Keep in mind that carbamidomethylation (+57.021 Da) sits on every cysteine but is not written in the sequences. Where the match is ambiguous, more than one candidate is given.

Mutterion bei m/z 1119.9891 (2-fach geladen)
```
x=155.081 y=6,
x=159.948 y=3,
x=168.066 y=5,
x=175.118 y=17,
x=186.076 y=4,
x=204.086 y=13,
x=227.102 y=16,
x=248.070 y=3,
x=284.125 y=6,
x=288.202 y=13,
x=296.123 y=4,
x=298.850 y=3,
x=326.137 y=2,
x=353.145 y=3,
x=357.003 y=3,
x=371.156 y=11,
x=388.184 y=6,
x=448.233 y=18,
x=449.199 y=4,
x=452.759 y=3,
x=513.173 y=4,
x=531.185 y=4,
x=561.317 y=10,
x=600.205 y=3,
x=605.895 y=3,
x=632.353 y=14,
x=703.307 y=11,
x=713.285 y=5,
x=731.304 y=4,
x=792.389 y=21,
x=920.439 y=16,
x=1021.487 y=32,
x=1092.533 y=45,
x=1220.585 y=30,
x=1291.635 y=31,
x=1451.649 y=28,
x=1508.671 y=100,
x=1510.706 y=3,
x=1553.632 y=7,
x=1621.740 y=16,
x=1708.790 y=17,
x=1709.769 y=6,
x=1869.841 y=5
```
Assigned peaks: 175.118 y1, 288.202 y2, 448.233 y3, 561.317 y4, 632.353 y5, 792.389 y6, 920.439 y7, 1021.487 y8, 1092.533 y9, 1220.585 y10, 1291.635 y11, 1451.649 y12, 1508.671 y13, 1621.740 y14, 1708.790 y15, 155.081 b2, 284.125 b3, 371.156 b4, 531.185 b5, 731.304 b7, 353.145 b4-H2O, 513.173 b5-H2O, 600.205 b6-H2O, 713.285 b7-H2O, 703.307 a7, 227.102 int PE, 248.070 int SC
Top hit: GPESCSLGCAQATQCALCLR
Reliability: confident, 99%
Other contenders: -
Modified residues: only the fixed ones
Calculated mass: 2237.9650 Da
Precursor mass error: -0.6 ppm
Share of listed intensity explained: 87%
Cleavages seen: 18 of 19
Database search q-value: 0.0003
Taxon: Homo sapiens
Stretches of unproven order: G1-P2

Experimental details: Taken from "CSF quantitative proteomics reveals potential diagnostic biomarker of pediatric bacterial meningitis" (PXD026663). organism=Homo sapiens. The sample: material: cerebrospinal fluid. Peptides were generated by digestion with trypsin. Acquisition instrument: Q Exactive. Multiply charged fragments may be listed at their singly charged m/z, since the data were charge-deconvoluted.